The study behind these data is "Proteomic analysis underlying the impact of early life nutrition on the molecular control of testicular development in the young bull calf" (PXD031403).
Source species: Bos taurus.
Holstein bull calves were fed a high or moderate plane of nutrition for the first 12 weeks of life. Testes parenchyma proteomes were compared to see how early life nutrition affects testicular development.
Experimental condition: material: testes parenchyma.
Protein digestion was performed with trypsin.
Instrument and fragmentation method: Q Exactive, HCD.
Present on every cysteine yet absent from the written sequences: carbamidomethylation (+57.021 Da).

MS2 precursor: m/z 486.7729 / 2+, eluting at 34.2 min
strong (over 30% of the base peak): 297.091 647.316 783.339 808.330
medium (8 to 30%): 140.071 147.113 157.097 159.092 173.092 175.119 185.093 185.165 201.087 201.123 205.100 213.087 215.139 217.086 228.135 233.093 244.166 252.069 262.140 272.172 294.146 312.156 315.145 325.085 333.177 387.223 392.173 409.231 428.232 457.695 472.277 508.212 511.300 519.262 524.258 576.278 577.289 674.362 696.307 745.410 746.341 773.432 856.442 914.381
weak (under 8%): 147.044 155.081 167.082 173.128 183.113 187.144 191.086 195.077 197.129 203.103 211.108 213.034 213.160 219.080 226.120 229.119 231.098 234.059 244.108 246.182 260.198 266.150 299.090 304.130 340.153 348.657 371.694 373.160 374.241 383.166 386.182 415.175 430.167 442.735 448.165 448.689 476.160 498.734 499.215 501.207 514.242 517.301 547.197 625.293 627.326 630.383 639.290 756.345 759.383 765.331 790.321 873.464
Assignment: VQDIEQLK 90%
Modified residues: none | Error: +2.6 ppm | Backbone bonds with an ion: 6 of 7 | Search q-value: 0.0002 | Protein match: PDS5 cohesin associated factor B (PDS5B, F1N7G8)
Assignments:
- 745.41: y6
- 147.11: y1
- 856.44: y7-NH3
- 228.14: b2
- 428.23: y7-H2O^2+
- 211.11: b2-NH3
- 260.20: y2
- 517.30: y4
- 873.46: y7
- 630.38: y5
Probable second peptide in the scan: ETVITMSGDDHPR/3 at m/z 486.56, with y1 175.12, b2 231.10, y2 272.17, y3 409.23, y4 524.26, y5 639.29, y6 696.31, y7 783.34, y8 914.38